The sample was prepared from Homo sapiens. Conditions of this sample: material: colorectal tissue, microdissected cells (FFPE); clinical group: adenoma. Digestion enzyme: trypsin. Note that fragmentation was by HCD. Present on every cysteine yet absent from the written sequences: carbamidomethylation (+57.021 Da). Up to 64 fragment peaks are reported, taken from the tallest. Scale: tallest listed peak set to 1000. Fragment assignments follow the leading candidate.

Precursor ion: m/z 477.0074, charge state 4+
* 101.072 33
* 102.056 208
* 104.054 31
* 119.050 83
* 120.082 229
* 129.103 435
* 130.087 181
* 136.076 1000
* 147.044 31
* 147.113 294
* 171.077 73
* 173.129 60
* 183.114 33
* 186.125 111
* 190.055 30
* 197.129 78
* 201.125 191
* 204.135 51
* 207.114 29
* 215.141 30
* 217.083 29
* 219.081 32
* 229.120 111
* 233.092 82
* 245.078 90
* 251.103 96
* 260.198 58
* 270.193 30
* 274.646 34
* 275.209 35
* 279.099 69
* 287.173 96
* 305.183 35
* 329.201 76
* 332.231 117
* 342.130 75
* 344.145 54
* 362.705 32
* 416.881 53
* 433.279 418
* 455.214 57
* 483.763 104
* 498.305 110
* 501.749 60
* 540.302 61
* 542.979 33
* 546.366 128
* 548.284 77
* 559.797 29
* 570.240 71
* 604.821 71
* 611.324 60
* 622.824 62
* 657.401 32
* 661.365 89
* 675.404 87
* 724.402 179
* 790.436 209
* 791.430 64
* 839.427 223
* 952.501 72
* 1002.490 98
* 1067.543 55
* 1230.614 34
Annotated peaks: 147.113 y1+ +K; 275.209 y2+ +K; 332.231 y3+ +G; 433.279 y4+ +T; 546.366 y5+ +I; 675.404 y6+ +E; 790.436 y7+ +D; 622.824 y11++; 542.979 y14+++ +IRI; 279.099 b2+ +YD; 548.284 b4+ +IR; 274.646 b4++; 661.365 b5+ +I; 1002.490 b8+ +PED; 501.749 b8++; 1230.614 b10+ +LD; 129.103 y1-H2O+; 130.087 y1-NH3+; 657.401 y6-H2O+; 329.201 y6-H2O++; 251.103 a2+; 186.125 int GK; 197.129 int IT-H2O; 201.125 int DI-CO; 215.141 int IT; 217.083 int ED-CO; 229.120 int DI; 245.078 int ED; 270.193 int IR; 287.173 int TGK; 342.130 int PED; 344.145 int DLD; 455.214 int IPED; 498.305 int DIRI; 570.240 int PEDLD; 102.056 E immonium; 136.076 Y immonium
Candidates:
1. YDIRIPEDLDEITGKK - 99%
Modified residues: none; Chemical formula: C84H137N21O29; Explained intensity: 73%; Protein: MORC family CW-type zinc finger protein 3 (MORC3, Q14149); Protein's organism: Homo sapiens